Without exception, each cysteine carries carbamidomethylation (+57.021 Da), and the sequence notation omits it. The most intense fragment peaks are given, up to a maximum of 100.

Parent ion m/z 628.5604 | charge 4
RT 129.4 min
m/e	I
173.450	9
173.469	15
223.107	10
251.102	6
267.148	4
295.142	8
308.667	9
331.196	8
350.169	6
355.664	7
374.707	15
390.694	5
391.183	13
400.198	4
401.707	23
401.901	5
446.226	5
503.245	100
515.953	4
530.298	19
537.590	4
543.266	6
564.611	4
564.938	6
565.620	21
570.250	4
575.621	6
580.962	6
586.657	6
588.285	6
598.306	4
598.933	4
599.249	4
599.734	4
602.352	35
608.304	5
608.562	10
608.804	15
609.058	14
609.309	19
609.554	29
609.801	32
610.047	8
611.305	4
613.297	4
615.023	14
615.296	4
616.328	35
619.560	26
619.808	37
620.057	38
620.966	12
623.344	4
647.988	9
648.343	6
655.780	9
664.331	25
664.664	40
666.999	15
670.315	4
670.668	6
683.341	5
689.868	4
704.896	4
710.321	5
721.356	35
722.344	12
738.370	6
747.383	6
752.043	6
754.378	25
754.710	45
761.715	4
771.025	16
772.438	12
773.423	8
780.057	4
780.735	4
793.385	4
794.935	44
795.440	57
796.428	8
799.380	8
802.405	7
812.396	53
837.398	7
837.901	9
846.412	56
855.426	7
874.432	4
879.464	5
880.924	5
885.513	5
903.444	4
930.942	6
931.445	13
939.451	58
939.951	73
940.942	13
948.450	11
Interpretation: EEFRPSAPYRIFN(deam)TWLGDPSK
Chance of being right: 0.65
Also possible: none of these [0.35]
Labelled peaks:
503.245,y5
939.951,b15-H2O(2+)+i
939.451,b15-H2O(2+)
846.412,b14-H2O(2+)
616.328,y6
401.707,y7(2+)
565.620,y14(3+)
948.450,b15(2+)
308.667,y6(2+)
331.196,y3
802.405,y7
747.383,b12(2+)
738.370,b12-H2O(2+)
446.226,y4
874.432,y15-H2O(2+)
903.444,y8

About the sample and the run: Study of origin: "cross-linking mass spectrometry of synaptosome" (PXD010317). Source species: Mus musculus. Experimental condition: run type: fraction series; strain: C57BL/6; material: hippocampus; extract: synaptosome fraction; treatment: DSSO cross-linking; fraction: SCX fraction 18. Digested with trypsin. The fragmentation method was CID, and the measurements were made on LTQ Orbitrap Elite.